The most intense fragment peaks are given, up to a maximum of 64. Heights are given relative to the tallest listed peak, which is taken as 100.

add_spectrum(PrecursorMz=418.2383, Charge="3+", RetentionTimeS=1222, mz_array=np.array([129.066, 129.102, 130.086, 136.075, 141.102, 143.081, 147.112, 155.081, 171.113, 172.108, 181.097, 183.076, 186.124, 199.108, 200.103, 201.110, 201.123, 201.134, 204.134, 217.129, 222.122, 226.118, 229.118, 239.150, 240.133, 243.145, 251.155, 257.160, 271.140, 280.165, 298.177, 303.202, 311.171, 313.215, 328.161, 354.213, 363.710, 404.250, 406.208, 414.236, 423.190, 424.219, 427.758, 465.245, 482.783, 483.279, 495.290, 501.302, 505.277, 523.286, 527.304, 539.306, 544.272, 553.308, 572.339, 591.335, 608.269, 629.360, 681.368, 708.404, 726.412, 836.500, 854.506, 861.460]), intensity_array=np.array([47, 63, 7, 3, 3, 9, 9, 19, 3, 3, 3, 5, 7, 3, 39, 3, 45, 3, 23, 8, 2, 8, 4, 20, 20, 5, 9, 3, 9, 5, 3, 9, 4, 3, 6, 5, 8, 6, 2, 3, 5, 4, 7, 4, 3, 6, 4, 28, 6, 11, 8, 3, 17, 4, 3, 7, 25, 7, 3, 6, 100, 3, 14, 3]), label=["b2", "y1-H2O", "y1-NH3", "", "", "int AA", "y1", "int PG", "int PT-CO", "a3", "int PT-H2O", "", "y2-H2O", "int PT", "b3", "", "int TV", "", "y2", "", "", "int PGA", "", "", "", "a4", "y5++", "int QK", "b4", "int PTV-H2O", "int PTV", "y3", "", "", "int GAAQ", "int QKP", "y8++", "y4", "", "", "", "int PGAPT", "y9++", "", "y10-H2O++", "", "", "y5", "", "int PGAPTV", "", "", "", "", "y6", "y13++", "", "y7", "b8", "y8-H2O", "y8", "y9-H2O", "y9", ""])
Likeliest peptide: AGAAQKPGAPTVGK 0.99
Modified residues: none; Formula: C54H93N17O17; Monoisotopic mass: 1251.6935 Da; Precursor mass error: -0.4 ppm; Intensity explained: 77%; Measured neutral mass: 1251.693 Da; Order not fixed by the main ion series: none

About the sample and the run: The analysed material came from Marchantia polymorpha. Proteolytic enzyme: trypsin. The fragmentation method was HCD, and the measurements were made on Orbitrap Exploris 480.